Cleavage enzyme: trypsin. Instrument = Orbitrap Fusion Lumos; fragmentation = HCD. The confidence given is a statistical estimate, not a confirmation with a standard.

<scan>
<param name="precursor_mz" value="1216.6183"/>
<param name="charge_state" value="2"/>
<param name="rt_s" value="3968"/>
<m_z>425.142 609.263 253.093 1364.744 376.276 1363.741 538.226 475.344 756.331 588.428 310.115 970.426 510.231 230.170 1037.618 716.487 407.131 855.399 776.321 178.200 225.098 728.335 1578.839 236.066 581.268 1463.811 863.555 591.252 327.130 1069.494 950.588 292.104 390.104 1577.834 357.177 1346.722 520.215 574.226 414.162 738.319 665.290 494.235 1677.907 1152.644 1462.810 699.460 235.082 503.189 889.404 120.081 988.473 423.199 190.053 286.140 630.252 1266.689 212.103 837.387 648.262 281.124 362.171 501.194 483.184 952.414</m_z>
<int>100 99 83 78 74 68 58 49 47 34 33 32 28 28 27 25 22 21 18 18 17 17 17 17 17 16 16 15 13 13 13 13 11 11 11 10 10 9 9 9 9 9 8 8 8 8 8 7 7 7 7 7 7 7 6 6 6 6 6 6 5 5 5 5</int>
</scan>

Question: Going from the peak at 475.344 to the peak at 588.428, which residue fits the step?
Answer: The gap is 113.084, which matches leucine or isoleucine (L/I), residue mass 113.084.

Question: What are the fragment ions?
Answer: 376.276 y1 +K(+229.16); 475.344 y2 +V; 588.428 y3 +I; 716.487 y4 +Q; 863.555 y5 +F; 950.588 y6 +S; 1037.618 y7 +S; 1152.644 y8 +D; 1266.689 y9 +N; 1363.741 y10 +P; 1462.810 y11 +V; 1577.834 y12 +D; 253.093 b2 +DH; 310.115 b3 +G; 425.142 b4 +D; 538.226 b5 +L; 609.263 b6 +A; 756.331 b7 +F; 855.399 b8 +V; 970.426 b9 +D; 1069.494 b10 +V; 699.460 y4-NH3; 1346.722 y10-NH3; 235.082 b2-H2O; 292.104 b3-H2O; 407.131 b4-H2O; 520.215 b5-H2O; 591.252 b6-H2O; 738.319 b7-H2O; 837.387 b8-H2O; 952.414 b9-H2O; 225.098 a2; 510.231 a5; 581.268 a6; 728.335 a7; 212.103 int. PN; 286.140 int. GDL; 327.130 int. PND; 357.177 int. GDLA; 362.171 int. FVD; 414.162 int. PNDS; 423.199 int. HGDL; 501.194 int. PNDSS; 648.262 int. PNDSSF; 120.081 immonium F; 230.170 tag ion; 1364.744 y10 13C; 1578.839 y12 13C

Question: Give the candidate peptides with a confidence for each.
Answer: DHGDLAFVDVPNDSSFQIVK(+229.16)
Match confidence: high, 99%

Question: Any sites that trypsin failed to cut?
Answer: The peptide contains none.

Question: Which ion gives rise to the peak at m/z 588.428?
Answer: The peak at m/z 588.428 is assigned to y3, which represents the last 3 residues (IVK), charge 1+.

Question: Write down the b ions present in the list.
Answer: b2, b3, b4, b5, b6, b7, b8, b9 and b10.

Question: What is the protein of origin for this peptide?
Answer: Arginase-1 (Arg1, Q61176), residues 49 to 68.